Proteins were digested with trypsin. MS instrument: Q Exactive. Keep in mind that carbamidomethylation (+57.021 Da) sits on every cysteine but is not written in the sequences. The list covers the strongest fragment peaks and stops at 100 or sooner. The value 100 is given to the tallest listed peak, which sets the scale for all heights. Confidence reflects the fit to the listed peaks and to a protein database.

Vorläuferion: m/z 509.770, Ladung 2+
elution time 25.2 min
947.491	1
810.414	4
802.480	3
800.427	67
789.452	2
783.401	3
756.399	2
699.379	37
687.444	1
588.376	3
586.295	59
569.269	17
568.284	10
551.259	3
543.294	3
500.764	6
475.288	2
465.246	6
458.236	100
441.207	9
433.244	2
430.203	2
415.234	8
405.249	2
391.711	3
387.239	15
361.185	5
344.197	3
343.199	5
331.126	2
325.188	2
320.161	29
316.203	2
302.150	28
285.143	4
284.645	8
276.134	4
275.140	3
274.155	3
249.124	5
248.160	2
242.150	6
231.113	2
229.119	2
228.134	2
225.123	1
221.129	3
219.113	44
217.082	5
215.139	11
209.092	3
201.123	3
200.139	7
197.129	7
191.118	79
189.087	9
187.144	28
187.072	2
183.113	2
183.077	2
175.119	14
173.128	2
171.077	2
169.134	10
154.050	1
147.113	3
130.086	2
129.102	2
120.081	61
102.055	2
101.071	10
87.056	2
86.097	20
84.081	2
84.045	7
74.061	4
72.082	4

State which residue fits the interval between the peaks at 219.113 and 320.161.
They sit 101.048 apart, and that matches threonine (T) (residue mass 101.048).

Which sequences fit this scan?
AFTIQPGER
Reliability: 99%

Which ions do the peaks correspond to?
ion	m/z
Imm-T	74.061
Imm-E-18	84.045
Imm-L/I	86.097
Imm-Q	101.071
Imm-E	102.055
Imm-F	120.081
y1	175.119
int GE	187.072
int TI-28	187.144
a2	191.118
int TI-18	197.129
int TI	215.139
b2	219.113
int FT-28	221.129
int FT-18	231.113
int IQ	242.150
int FT	249.124
y5-18^2	284.645
y5-18^2 M+1	285.143
b3-18	302.150
b3	320.161
int TIQ-18	325.188
int TIQ	343.199
int TIQ M+1	344.197
y3	361.185
y7-18^2	391.711
a4	405.249
b4-18	415.234
b4	433.244
y4-17	441.207
y4	458.236
y8-18^2	465.246
p-18^2	500.764
b5-18	543.294
y5-18	568.284
y5-17	569.269
y5	586.295
y6	699.379
y7-17	783.401
y7	800.427
y8	947.491